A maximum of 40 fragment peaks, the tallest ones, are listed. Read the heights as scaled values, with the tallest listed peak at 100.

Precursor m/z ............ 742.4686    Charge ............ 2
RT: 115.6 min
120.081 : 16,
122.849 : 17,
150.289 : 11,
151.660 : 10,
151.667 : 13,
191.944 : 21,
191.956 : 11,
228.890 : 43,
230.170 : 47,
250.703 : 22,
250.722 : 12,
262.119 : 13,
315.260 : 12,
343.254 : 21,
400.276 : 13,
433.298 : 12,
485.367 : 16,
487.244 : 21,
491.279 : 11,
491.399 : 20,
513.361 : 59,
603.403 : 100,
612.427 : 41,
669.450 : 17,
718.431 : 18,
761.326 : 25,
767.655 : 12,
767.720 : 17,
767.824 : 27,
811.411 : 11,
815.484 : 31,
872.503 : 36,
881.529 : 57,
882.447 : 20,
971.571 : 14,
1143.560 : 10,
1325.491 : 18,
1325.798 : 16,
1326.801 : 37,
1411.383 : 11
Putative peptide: [+229.1629]-IGLVGPN[+0.9840]GIGK[+229.1629], 0.99
Mods: a TMT 6/10/11-plex tag on the N-terminus, deamidation on N7 and a TMT 6/10/11-plex tag on K11; Chemical formula: C62[13C]8H120N14[15N]2O18; Calculated monoisotopic mass: 1482.9176 Da; Precursor error: +3.4 ppm; Explained intensity: 53%; Cleavages seen: 8 of 10; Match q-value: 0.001
Annotation: 230.170 -> cleaved tag | 315.260 -> a1 | 343.254 -> b1 | 400.276 -> b2 | 433.298 -> y2 | 485.367 -> a3 | 513.361 -> b3 | 603.403 -> y4 | 612.427 -> b4 | 669.450 -> b5 | 718.431 -> y5 | 815.484 -> y6 | 872.503 -> y7 | 881.529 -> b7 | 971.571 -> y8

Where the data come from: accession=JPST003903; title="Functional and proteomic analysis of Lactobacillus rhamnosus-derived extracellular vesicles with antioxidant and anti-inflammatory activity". The analysed material came from Lacticaseibacillus rhamnosus. Recorded for this sample: strain: BS-Pro-8 (KCTC 15876BP); material: bacterial vesicles (extracellular vesicles and cell-derived vesicles, pooled); method: TMT 6-plex, nano-LC C18, Orbitrap Exploris 480; tmt channels: extracellular vesicles and cell-derived vesicles. Proteins were subjected to digestion with trypsin. The fragmentation method was HCD.